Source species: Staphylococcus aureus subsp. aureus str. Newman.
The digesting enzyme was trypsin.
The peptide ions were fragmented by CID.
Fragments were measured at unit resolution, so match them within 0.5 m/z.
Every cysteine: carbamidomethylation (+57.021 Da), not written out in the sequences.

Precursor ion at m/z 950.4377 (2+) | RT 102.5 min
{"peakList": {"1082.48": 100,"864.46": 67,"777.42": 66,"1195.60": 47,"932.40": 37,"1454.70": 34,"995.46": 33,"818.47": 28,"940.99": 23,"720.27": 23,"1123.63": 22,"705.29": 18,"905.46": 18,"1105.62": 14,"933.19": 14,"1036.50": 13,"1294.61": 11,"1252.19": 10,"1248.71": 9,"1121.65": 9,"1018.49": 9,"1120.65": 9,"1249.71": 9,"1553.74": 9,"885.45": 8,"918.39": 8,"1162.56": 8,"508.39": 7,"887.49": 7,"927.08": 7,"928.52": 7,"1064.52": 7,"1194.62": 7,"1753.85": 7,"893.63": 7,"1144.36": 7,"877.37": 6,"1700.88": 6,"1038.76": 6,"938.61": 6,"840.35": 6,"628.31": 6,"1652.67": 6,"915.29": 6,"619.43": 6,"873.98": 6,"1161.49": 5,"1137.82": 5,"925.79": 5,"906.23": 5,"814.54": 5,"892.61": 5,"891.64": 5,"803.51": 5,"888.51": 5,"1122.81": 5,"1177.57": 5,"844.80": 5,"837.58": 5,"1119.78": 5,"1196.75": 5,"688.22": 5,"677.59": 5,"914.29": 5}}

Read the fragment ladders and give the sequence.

The precursor has m/z 950.4377 and charge 2+, which gives a neutral mass of 1898.861 Da.

From a start of water plus a proton (19.018), the y ions read from the C-terminal end:
y? 508.39: +489.37 = a stretch that the mass alone does not identify
y? 720.27: +211.88 = a mass that would fit D + P, or L/I + V
y? 777.42: +57.15 = G
y? 864.46: +87.04 = S
y? 995.46: +131.00 = M
y? 1082.48: +87.02 = S
y? 1195.60: +113.12 = L/I
y? 1294.61: +99.01 = V
y? 1454.70: +160.09 = C(+57.02)
y? 1553.74: +99.04 = V
y? 1700.88: +147.14 = F
The whole peptide (MH+) lies 198.99 above the last y ion, matching a mass that would fit A + K/Q

b series, N-terminal residue first, counted from a proton (1.007):
b? 705.29: +704.28 = a stretch that the mass alone does not identify
b? 818.47: +113.18 = L/I
b? 905.46: +86.99 = S
b? 1036.50: +131.04 = M
b? 1123.63: +87.13 = S
b? 1652.67: +529.04 = a stretch that the mass alone does not identify
b? 1753.85: +101.18 = T
Last b -> MH+ - H2O (whole peptide): 128.01 = K/Q

Across the two ladders, b 1652.67 to the complement of y 508.39: 260.18 = a mass that would fit E + M, or F + L/I, or L/I + M(+15.99), or P + Y

That gives <gap 198.99>FVCVLSMSG<gap 211.88><gap 260.18>T(K/Q); these steps do not settle the rest. I and L are not distinguished.

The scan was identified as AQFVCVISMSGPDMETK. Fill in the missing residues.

- AQ: calculated 199.096, observed 198.99
- PD: calculated 212.080, observed 211.88
- ME: calculated 260.083, observed 260.18
Peptide mass: 1898.858 Da (calculated).

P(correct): 0.99
Annotation: y4 = 508.39; b6-NH3 = 688.22; b6 = 705.29; y6 = 720.27; y7 = 777.42; b7 = 818.47; y8 = 864.46; b8-H2O = 887.49; b8 = 905.46; y9 = 995.46; b9-H2O = 1018.49; b9 = 1036.50; y10-H2O = 1064.52; y10 = 1082.48; b10-H2O = 1105.62; b10 = 1123.63; b11-H2O = 1162.56; y11-H2O = 1177.57; y11 = 1195.60; y11 isotope = 1196.75; y12 = 1294.61; y13 = 1454.70; y14 = 1553.74; b15 = 1652.67; y15 = 1700.88; b16 = 1753.85